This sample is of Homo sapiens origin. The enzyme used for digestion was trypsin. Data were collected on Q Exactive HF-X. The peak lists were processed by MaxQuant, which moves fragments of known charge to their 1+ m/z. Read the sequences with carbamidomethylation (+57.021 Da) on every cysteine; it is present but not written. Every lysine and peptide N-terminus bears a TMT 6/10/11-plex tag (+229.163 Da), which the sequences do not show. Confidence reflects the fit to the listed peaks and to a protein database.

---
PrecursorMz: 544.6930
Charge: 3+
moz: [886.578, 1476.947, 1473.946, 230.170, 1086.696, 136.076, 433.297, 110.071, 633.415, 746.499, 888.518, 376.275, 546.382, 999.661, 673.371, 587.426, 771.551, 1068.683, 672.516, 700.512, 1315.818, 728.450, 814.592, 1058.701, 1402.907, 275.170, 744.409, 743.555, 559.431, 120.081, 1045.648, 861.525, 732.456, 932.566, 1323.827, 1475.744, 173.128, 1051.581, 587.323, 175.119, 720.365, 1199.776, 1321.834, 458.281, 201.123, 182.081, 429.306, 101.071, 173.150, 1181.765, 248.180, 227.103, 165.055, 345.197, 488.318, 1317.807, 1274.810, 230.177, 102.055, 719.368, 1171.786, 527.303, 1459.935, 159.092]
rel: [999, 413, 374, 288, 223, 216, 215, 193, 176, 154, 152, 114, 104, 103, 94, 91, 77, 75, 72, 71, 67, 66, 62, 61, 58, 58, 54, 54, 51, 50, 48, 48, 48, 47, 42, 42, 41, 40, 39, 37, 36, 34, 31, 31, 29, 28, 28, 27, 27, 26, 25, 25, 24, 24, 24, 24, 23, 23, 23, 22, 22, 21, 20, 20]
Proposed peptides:
* KLADISLGK	0.99
Error: -1.1 ppm
Bond coverage: 8 of 8
Protein match: Desmoglein-1 (DSG1, Q02413)
Protein positions: 757-765
Species: Homo sapiens
Measured neutral mass: 1631.057 Da
Identified fragments: {"y(1) +K": 376.275, "y(2) +G": 433.297, "y(3) +L": 546.382, "y(4) +S": 633.415, "y(5) +I": 746.499, "y(6) +D": 861.525, "y(7) +A": 932.566, "y(8) +L": 1045.648, "b(1) +K": 587.426, "b(2) +L": 700.512, "b(3) +A": 771.551, "b(4) +D": 886.578, "b(5) +I": 999.661, "b(6) +S": 1086.696, "b(7) +L": 1199.776, "b(6)-H2O": 1068.683, "b(7)-H2O": 1181.765, "a(1)": 559.431, "a(2)": 672.516, "a(3)": 743.555, "a(6)": 1058.701, "a(7)": 1171.786, "internal-IS-CO": 173.128, "internal-IS": 201.123, "intact tag": 230.170}